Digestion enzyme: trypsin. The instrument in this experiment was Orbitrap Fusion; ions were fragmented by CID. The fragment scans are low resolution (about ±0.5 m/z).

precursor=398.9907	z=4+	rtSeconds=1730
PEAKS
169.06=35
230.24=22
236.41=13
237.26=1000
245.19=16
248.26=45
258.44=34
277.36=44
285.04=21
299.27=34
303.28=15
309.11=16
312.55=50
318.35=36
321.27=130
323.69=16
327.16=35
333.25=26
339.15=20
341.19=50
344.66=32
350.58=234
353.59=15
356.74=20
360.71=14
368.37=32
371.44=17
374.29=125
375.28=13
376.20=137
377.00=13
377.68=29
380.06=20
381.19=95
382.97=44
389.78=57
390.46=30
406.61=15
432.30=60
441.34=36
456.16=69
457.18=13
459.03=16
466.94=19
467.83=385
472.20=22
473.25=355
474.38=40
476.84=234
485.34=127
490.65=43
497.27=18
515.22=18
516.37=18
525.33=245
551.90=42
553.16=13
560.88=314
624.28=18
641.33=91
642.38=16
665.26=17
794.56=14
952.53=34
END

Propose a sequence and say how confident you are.
[+229.1629]-PEPAK[+42.0106]SAPAPK[+229.1629]
Match confidence: near certain
Could also be: -

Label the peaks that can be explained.
376.20: y1; 473.25: y2; 237.26: y2 2+; 641.33: y4; 321.27: y4 2+; 356.74: y5 2+; 485.34: y7 2+; 327.16: b1; 456.16: b2; 441.34: b6 2+; 476.84: b7 2+; 560.88: b9 2+; 467.83: b7-H2O 2+; 299.27: a1; 525.33: b8 2+ or a3; 457.18: b2 iso1; 474.38: y2 iso1; 642.38: y4 iso1

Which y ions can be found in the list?
y1, y2, y4, y5 and y7.

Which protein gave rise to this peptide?
Histone H2B type 1-J (H2BC11, P06899), residues 2 to 12; it is shared, with other genes numbering 4.